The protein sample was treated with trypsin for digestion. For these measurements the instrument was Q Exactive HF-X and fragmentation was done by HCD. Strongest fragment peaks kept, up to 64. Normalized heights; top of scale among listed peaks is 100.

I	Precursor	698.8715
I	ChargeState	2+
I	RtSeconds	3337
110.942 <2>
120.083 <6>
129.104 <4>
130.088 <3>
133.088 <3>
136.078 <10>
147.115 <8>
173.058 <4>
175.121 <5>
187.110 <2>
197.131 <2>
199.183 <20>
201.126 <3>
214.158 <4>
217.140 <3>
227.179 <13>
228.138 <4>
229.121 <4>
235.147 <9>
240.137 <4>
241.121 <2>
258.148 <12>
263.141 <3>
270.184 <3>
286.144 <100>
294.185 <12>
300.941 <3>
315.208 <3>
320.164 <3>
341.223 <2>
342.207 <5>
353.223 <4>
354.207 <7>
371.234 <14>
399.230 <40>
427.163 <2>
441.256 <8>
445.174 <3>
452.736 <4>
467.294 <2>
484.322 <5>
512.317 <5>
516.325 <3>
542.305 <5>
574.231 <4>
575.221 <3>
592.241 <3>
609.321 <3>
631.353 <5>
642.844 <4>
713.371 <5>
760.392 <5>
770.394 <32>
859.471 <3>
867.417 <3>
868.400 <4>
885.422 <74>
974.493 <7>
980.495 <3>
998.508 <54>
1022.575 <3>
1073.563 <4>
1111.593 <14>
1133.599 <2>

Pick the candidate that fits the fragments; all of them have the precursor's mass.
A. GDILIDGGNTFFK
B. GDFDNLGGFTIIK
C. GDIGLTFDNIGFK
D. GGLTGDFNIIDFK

Answer: A, GDILIDGGNTFFK. Matched b and y ions by option: 13 for A, 2 for B, 5 for C and 3 for D.

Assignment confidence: confident
Matched peaks: 286.14 (b3), 885.42 (y8), 998.51 (y9), 399.23 (b4), 770.39 (y7), 199.18 (internal-IL-CO), 1111.59 (y10), 371.23 (a4), 227.18 (internal-IL), 294.19 (y2), 258.15 (a3), 441.26 (y3), 147.12 (y1), 120.08 (immonium F), 713.37 (y6), 542.31 (y4), 512.32 (b5), 484.32 (a5), 342.21 (internal-DIL), 129.10 (y1-H2O), 173.06 (b2), 868.40 (y8-NH3), 229.12 (internal-DI), 867.42 (y8-H2O), 130.09 (y1-NH3), 201.13 (internal-DI-CO), 980.50 (y9-H2O)